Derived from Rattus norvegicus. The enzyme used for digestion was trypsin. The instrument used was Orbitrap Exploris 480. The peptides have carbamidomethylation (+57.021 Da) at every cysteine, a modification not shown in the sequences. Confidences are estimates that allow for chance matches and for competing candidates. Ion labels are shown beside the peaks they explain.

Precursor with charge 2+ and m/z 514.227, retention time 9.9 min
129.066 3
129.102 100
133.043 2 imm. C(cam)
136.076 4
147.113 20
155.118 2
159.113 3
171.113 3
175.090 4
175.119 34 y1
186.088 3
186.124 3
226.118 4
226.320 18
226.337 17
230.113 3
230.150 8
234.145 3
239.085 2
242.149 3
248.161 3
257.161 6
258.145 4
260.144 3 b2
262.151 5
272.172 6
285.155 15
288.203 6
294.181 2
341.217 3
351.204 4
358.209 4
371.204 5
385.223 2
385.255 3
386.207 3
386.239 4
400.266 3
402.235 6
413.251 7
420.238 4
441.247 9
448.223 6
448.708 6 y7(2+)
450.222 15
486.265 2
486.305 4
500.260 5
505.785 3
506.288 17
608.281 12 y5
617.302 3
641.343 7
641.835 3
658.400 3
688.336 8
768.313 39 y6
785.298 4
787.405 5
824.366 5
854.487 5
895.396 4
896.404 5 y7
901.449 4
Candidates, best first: {"MKCSSMQR": "high, 98%"}
Modified residues: only the fixed ones
Formula: C38H70N14O13S3
Cleavages seen: 4 of 7
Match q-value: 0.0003
Source protein: Albumin (Alb, P02770)
Protein positions: 222-229
Neutral mass: 1026.439 Da
Order not shown by the fragments: S4-Q7